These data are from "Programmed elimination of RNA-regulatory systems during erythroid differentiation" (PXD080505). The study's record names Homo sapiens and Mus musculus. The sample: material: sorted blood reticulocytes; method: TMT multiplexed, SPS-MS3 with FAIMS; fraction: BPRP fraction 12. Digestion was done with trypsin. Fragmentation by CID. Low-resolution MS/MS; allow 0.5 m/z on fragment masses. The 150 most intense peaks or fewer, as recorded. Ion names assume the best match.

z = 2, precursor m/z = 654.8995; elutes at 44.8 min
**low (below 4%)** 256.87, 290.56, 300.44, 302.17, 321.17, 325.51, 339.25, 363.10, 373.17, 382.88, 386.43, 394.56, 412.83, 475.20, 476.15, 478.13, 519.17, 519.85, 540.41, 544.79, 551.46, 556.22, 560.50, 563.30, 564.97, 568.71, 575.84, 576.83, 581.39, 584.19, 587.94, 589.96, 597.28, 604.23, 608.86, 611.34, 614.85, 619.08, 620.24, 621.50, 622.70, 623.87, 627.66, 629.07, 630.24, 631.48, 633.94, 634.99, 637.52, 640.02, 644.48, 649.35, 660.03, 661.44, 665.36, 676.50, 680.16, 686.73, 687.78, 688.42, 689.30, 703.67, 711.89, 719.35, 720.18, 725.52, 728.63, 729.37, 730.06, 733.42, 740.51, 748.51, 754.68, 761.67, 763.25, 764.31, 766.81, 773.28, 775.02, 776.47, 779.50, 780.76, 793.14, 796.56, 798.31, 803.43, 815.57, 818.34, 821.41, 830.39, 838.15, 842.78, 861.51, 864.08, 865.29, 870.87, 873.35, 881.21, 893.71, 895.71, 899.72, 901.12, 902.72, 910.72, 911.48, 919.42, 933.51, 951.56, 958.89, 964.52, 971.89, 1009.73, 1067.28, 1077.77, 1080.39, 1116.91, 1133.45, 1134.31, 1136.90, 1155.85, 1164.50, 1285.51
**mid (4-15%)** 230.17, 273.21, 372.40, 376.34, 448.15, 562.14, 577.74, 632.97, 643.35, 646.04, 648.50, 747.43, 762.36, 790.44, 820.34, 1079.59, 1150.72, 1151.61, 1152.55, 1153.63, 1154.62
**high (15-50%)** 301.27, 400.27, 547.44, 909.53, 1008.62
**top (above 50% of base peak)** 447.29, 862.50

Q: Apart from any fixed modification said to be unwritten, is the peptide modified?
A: Yes, this peptide has a TMT 6/10/11-plex tag on the N-terminus and a TMT 6/10/11-plex tag on K8.

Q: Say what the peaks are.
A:
y1 376.34
y2 447.29
y5 762.36
y6 909.53
y7 1008.62
b1 301.27
b2 400.27
b3 547.44
b4 648.50
b5 747.43
b6 862.50
b7 933.51
y4-H2O 643.35
b5-H2O 729.37
a1 273.21
a2 372.40
precursor-H2O²⁺ 646.04
y2+i 448.15
b4+i 649.35
b5+i 748.51
y5+i 763.25
y6+i 910.72
y7+i 1009.73

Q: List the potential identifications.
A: (tmt)-AVFTVDAK(tmt)
ID confidence: very high, 99%

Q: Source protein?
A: PAS domain-containing serine/threonine-protein kinase (Pask, Q8CEE6, Mus musculus), residues 131 to 138.

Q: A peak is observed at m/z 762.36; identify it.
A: For m/z 762.36, the assignment is y5: the last 5 residues (TVDAK), charge 1+.